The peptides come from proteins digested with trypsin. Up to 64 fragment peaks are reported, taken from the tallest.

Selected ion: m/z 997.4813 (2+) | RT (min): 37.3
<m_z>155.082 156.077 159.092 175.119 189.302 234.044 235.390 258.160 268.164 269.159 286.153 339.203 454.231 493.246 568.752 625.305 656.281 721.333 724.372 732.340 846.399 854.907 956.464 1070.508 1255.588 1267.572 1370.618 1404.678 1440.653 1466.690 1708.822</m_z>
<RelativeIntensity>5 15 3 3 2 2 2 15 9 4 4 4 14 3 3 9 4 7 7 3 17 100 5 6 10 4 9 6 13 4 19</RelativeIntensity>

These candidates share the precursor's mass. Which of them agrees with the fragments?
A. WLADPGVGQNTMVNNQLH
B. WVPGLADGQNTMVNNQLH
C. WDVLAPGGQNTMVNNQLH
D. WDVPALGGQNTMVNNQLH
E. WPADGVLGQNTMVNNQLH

B
Matched b and y fragment ions: 7 for A, 12 for B, 7 for C, 7 for D and 7 for E.

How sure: confident, 99%
Assigned peaks: y(16)^2 at 854.907, y(16) at 1708.822, y(16)-NH3^2 at 846.399, y(1) at 156.077, a(2) at 258.160, internal PGLAD at 454.231, y(11) at 1255.588, internal PGL at 268.164, y(12) at 1370.618, y(5) at 625.305, y(13)^2 at 721.333, y(6) at 724.372, y(9) at 1070.508, y(8) at 956.464, internal PG at 155.082, internal PGLA at 339.203, b(2) at 286.153, b(14)-NH3 at 1466.690, y(2) at 269.159, immonium W at 159.092